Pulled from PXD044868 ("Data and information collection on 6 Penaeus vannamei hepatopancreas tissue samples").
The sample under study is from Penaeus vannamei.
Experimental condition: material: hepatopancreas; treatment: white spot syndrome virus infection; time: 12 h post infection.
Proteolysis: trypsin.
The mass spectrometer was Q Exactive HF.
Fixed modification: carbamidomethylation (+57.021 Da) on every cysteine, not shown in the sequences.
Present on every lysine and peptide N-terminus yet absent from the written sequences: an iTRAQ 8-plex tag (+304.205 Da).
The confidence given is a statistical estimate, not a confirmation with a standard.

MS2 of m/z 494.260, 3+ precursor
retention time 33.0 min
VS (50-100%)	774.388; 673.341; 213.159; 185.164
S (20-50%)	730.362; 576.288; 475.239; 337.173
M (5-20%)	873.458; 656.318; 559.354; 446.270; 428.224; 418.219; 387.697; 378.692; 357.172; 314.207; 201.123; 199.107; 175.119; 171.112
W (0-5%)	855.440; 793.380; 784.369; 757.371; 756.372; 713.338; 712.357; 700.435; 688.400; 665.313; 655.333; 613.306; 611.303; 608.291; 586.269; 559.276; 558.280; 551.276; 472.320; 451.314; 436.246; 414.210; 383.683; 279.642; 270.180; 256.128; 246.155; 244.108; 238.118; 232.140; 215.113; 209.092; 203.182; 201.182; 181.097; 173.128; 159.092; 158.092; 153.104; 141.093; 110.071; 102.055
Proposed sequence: MDGGQEISLAR (0.90)
Calculated monoisotopic mass: 1479.7658 Da
Explained intensity: 7%
Bond coverage: 9 of 10
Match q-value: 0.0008
Residues whose order the peaks leave open: S8-L9
Labelled peaks:
ion	m/z
y(1) +R	175.119
y(2) +A	246.155
y(4) +SL	446.270
y(5) +I	559.354
y(6) +E	688.400
b(1) +M	436.246
b(2) +D	551.276
b(3) +G	608.291
b(4) +G	665.313
b(5) +Q	793.380
y(1)-NH3	158.092
immonium E	102.055